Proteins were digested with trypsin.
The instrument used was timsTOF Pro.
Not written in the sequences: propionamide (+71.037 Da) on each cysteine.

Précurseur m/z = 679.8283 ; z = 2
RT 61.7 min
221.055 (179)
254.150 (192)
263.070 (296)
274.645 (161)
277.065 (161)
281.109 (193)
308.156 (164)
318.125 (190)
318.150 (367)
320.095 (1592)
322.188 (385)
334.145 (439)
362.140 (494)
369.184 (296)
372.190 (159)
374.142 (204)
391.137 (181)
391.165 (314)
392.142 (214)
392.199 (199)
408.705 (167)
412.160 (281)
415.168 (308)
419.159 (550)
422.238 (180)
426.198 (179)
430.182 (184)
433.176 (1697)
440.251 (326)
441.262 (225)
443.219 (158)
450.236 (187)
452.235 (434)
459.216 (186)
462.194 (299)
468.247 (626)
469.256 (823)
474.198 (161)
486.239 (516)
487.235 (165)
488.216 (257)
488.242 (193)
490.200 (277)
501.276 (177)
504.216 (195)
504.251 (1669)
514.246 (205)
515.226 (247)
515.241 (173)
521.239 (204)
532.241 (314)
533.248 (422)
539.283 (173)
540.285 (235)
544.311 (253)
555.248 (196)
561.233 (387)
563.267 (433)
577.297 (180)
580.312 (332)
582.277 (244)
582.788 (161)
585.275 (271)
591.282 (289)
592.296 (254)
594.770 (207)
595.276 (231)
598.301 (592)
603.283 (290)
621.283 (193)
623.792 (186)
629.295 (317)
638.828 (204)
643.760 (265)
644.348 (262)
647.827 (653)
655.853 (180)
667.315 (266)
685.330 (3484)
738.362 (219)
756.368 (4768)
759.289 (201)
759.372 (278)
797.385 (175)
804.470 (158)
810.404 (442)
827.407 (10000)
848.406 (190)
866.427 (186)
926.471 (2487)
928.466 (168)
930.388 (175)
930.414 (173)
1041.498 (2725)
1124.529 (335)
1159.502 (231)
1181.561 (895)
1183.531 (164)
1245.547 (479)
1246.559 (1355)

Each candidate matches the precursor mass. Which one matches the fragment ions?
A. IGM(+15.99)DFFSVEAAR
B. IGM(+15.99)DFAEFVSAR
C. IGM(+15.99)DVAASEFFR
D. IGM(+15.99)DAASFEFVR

The answer is C, IGM(+15.99)DVAASEFFR.

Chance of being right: 99%
Ion assignments: {"322.188": "y(2)", "469.256": "y(3)", "598.301": "y(4)", "685.330": "y(5)", "756.368": "y(6)", "827.407": "y(7)", "926.471": "y(8)", "1041.498": "y(9)", "594.770": "y(10)^2+", "1245.547": "y(11)", "318.150": "b(3)", "433.176": "b(4)", "532.241": "b(5)", "603.283": "b(6)", "452.235": "y(3)-NH3", "667.315": "y(5)-H2O", "738.362": "y(6)-H2O", "1181.561": "y(11)-CH4SO", "254.150": "b(3)-CH4SO", "415.168": "b(4)-H2O", "468.247": "b(5)-CH4SO", "539.283": "b(6)-CH4SO", "585.275": "b(6)-H2O", "504.251": "a(5)", "647.827": "precursor-CH4SO^2+", "263.070": "int. M(+15.99)D", "362.140": "int. M(+15.99)DV", "419.159": "int. GM(+15.99)DV", "595.276": "y(10)^2+ isotope"}